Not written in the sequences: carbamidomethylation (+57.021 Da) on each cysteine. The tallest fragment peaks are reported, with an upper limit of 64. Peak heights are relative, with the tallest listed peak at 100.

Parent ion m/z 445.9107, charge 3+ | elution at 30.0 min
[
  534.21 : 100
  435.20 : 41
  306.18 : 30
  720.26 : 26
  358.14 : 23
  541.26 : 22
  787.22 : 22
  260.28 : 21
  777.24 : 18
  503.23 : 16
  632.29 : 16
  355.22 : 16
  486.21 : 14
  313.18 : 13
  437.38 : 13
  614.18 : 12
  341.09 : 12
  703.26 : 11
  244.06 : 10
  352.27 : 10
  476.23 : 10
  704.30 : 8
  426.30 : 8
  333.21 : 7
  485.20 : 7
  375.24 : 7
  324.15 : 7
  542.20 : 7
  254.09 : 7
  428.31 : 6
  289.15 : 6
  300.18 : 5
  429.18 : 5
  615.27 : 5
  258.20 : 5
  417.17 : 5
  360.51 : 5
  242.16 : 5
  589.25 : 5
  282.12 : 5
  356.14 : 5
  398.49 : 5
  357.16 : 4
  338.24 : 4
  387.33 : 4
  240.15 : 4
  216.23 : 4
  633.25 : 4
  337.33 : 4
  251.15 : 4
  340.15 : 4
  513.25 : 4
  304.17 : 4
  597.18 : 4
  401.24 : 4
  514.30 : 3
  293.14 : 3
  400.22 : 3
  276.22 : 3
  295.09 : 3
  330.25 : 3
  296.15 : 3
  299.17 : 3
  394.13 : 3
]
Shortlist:
#1 KIIADYEQDLK	99%
Formula: C60H98N14O20
Precursor mass error: +1.6 ppm
Intensity explained: 27%
From protein: Iron-uptake system-binding protein (feuA, P40409)
Residues: 168-178
Organism: Bacillus subtilis
Order not fixed by the main ion series: K1-I3, L10-K11
Assigned peaks: y2 260.28, b3-17 338.24, b3 355.22, b3 isotope 356.14, y3-17 358.14, y3 375.24, b7^2+ 417.17, b4 426.30, y4-18 485.20, y4-17 486.21, y4 503.23, b5 541.26, b5 isotope 542.20, y5 632.29, y5 isotope 633.25

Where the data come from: The origin of the sample is Bacillus subtilis subsp. subtilis NCIB 3610 = ATCC 6051 = DSM 10. Sample conditions: strain: NCIB 3610; material: pellicle biofilm cells; time: 32 h. Peptides were generated by digestion with trypsin. For these spectra the fragmentation method was HCD. Fragments were measured at unit resolution, so match them within 0.5 m/z.